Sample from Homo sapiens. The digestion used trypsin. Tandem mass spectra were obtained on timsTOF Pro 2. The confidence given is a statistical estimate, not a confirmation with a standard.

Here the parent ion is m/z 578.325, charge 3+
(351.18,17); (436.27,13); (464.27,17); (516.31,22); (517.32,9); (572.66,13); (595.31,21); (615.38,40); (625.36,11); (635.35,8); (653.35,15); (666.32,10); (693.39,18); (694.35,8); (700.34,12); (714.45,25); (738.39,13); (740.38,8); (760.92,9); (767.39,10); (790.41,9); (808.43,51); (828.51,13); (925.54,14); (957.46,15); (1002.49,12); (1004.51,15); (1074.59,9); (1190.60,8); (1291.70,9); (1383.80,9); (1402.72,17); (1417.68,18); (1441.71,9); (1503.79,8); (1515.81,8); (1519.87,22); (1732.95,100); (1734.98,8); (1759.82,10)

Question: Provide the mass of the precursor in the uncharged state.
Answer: Evaluating 3 × (m/z − 1.00728) gives 1731.953 Da.

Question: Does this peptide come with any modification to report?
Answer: No, none.

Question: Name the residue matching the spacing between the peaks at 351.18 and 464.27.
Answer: It works out to 113.09, which fits leucine or isoleucine (L/I) (residue mass 113.08).

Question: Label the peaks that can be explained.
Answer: y5 516.31 | y6 615.38 | y7 714.45 | y8 828.51 | y9 925.54 | y12^2 635.35 | y14 1519.87 | b4 351.18 | b5 464.27 | b7 693.39 | b8 808.43 | b14 1402.72 | b15 1515.81 | b8-H2O 790.41 | b10-NH3 1002.49 | a5 436.27 | prec-NH3^3 572.66 | prec 1732.95

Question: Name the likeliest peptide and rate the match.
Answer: GGVHLTKDPNVVGQLAK, 0.99

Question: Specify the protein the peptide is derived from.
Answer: Succinate--CoA ligase [GDP-forming] subunit beta, mitochondrial (SUCLG2, Q96I99), residues 102 to 118.

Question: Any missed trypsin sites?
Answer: No cut occurred after K7, so the count is 1.

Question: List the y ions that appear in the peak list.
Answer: y5, y6, y7, y8, y9, y12 and y14.